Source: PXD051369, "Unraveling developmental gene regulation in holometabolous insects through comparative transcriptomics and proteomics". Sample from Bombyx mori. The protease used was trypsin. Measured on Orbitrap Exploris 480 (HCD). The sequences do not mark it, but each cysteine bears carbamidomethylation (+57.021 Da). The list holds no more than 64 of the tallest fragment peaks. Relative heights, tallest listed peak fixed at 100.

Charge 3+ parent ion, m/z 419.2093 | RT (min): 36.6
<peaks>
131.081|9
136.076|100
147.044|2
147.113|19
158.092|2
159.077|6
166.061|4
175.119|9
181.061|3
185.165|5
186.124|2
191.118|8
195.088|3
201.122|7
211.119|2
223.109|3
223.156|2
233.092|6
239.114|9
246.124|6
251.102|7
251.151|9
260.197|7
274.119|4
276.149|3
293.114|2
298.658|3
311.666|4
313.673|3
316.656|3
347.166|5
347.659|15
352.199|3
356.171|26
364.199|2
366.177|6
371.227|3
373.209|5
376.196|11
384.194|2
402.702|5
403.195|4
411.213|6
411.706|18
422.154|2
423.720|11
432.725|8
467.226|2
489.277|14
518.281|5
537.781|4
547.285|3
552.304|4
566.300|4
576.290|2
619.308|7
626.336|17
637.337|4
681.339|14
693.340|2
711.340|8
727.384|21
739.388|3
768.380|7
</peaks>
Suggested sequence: YDIHTHLSNR, secure, 99%
PTMs: none | Formula: C54H82N18O17 | Monoisotopic mass: 1254.6105 Da | Precursor mass error: -3.5 ppm | Matched intensity: 50% | Bond coverage: 6 of 9 | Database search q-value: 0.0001 | Protein match: Uncharacterized protein (A0A8R2LVC1) | Location: 178-187 | Species: Bombyx mori | Neutral mass: 1254.606 Da
Annotation:
immonium Y	136.08
y6+	727.38
y5+	626.34
y4+	489.28
y3+	376.20
y7-H2O++	423.72
y1+	175.12
int. HT	239.11
int. IH	251.15
y7++	432.73
a2+	251.10
int. LS	201.12
int. DIH	366.18
y9-H2O++	537.78
y5++	313.67
int. IHT	352.20
y1-NH3+	158.09
int. HT-CO	211.12
int. DIHT	467.23
int. IH-CO	223.16
y6++	364.20